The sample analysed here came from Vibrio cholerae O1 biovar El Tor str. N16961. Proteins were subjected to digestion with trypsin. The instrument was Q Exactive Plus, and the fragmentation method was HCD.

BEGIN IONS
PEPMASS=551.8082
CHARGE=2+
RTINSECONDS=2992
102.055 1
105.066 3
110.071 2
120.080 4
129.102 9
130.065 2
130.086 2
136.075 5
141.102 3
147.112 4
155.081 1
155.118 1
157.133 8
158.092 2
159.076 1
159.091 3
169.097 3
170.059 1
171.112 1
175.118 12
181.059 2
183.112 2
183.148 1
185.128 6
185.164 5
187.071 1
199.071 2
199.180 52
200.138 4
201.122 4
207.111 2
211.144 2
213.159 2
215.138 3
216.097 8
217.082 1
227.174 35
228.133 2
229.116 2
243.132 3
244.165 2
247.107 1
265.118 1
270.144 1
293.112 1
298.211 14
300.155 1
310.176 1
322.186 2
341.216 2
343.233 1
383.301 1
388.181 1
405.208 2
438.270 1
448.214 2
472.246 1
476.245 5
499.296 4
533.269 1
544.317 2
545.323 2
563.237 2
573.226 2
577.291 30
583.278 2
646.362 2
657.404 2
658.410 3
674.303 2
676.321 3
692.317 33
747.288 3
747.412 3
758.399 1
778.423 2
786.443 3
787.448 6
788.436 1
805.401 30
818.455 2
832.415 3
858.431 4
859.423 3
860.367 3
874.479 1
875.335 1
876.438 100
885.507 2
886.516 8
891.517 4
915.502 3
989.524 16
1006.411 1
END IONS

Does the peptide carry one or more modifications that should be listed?
Nope.

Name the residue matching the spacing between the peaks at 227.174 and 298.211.
Gap of 71.037 observed, consistent with residue mass 71.037 for alanine (A).

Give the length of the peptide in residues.
Peptide length = 10 residues.

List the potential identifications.
ILALDTATER - 99%

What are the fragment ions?
* 102.055 = immonium E
* 157.133 = int. LA-CO
* 158.092 = y1-NH3
* 175.118 = y1
* 185.128 = int. LA
* 199.071 = int. DT-H2O
* 199.180 = a2
* 201.122 = int. LD-CO
* 217.082 = int. DT
* 227.174 = b2
* 229.116 = int. LD
* 298.211 = b3
* 300.155 = int. ALD
* 388.181 = y3-NH3
* 405.208 = y3
* 476.245 = y4
* 577.291 = y5
* 674.303 = y6-H2O
* 692.317 = y6
* 805.401 = y7
* 858.431 = y8-H2O
* 876.438 = y8
* 989.524 = y9

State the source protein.
tRNA threonylcarbamoyladenosine biosynthesis protein TsaB (VC_1989, Q9KQK9), residues 5 to 14.